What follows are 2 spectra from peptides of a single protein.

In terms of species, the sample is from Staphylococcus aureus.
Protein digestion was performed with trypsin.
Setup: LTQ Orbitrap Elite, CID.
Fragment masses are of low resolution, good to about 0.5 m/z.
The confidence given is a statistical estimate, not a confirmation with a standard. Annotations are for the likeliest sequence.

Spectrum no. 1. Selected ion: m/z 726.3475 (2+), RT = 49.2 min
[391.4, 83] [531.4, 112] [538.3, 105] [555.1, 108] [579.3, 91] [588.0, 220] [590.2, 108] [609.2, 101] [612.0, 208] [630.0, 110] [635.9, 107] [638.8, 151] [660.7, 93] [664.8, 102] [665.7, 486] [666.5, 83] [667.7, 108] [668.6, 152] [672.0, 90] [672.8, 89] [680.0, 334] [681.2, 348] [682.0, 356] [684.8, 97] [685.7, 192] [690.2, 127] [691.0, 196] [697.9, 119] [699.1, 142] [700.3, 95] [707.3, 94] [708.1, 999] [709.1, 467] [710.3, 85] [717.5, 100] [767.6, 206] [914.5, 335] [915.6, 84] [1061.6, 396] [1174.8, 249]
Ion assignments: 1061.6 (y_9); 914.5 (y_8); 1174.8 (y_10); 588.0 (y_10(2+)); 767.6 (y_7); 685.7 (b_5); 668.6 (b_5-NH3); 531.4 (y_9(2+)); 538.3 (b_4); 609.2 (y_5); 717.5 (prec-H2O(2+)); 915.6 (y_8 iso1); 391.4 (b_3)
Top candidate: NYLM(ox)FGTDLFSK
Estimated confidence: confident

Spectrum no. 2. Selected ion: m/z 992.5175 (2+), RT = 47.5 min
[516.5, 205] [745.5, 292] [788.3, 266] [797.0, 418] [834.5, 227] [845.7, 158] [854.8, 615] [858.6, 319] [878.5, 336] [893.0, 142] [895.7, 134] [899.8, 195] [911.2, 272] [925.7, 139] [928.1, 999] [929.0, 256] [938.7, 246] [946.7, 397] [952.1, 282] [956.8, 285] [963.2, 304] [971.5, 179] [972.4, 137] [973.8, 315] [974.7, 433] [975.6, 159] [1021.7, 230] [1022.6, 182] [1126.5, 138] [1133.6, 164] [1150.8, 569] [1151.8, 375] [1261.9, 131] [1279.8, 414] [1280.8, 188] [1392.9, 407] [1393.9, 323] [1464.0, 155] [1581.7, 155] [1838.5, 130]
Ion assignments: 854.8 (y_14(2+)); 1150.8 (y_9); 797.0 (y_13(2+)); 1279.8 (y_10); 1392.9 (y_11); 1151.8 (y_9 iso1); 1393.9 (y_11 iso1); 858.6 (y_7); 745.5 (y_6); 911.2 (y_15(2+)); 1021.7 (y_8); 834.5 (b_7); 516.5 (y_4); 1280.8 (y_10 iso1); 1022.6 (y_8 iso1); 1133.6 (y_9-NH3); 845.7 (y_14-H2O(2+)); 1464.0 (y_12); 1581.7 (b_13); 1126.5 (b_9)
Top candidate: YLDEALEEYINDLKKK
Estimated confidence: confident

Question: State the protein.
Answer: Lipoteichoic acid synthase (ltaS, Q99VQ4).

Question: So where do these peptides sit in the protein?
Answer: YLDEALEEYINDLKKK (447-462), NYLMFGTDLFSK (543-554).

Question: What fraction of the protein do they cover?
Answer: The peptides cover 28 of the 646 residues, i.e. 4%.